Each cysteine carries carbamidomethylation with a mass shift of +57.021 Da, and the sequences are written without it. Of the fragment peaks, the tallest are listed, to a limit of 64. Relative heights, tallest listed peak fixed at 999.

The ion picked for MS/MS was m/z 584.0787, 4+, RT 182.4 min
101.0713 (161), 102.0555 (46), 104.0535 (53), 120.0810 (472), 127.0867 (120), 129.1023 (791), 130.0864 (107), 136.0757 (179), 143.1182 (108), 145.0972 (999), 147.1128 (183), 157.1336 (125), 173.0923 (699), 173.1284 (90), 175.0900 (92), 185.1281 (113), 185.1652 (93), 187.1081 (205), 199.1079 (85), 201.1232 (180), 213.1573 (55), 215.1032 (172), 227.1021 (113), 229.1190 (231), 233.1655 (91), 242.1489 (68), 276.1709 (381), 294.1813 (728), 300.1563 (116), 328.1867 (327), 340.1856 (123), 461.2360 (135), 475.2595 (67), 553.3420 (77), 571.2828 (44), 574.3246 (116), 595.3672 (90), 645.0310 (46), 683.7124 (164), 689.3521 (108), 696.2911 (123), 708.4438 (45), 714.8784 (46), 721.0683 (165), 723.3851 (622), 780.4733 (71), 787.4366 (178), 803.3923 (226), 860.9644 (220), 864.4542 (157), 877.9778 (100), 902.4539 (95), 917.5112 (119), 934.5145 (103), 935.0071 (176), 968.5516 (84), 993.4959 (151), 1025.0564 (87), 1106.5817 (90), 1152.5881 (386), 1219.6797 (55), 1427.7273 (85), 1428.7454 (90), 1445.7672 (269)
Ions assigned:
147.1128 → y1 +K
294.1813 → y2 +F
864.4542 → y7
993.4959 → y8 +E
1106.5817 → y9 +L
1219.6797 → y10 +L
1445.7672 → y12 +PE
723.3851 → y12²⁺
787.4366 → y13²⁺ +K
860.9644 → y14²⁺ +F
917.5112 → y15²⁺ +I
645.0310 → y16³⁺ +V
721.0683 → y18³⁺ +LD
173.0923 → b2 +TA
129.1023 → y1-H2O
130.0864 → y1-NH3
276.1709 → y2-H2O
1428.7454 → y12-NH3
714.8784 → y12-NH3²⁺
968.5516 → b9-NH3
145.0972 → a2
157.1336 → AL-CO internal
185.1281 → AL internal
187.1081 → DV-CO internal
199.1079 → PE-CO internal
201.1232 → LD-CO internal
215.1032 → DV internal
227.1021 → PE internal
229.1190 → LD internal
300.1563 → ALD internal
328.1867 → LDV internal
340.1856 → PEL internal
102.0555 → E immonium
120.0810 → F immonium
Top hit: TALDVIFKPELLEGIREDFK, almost certain
Theoretical neutral mass: 2332.2678 Da; Precursor mass error: +7.6 ppm; Intensity explained: 71%; From protein: Xaa-Arg dipeptidase (PM20D2, Q8IYS1); Position in protein: 404-423; Protein's organism: Homo sapiens; Neutral mass: 2332.286 Da; Stretches of unproven order: T1-A2, L3-D4, P9-E10, G14-D18

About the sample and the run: organism=Homo sapiens. Experimental condition: material: prostate tissue, FFPE radical prostatectomy; extract: whole cell protein extract, FASP digest; method: super-SILAC spike-in, SAX fractionation, Q Exactive. Fragmentation: HCD.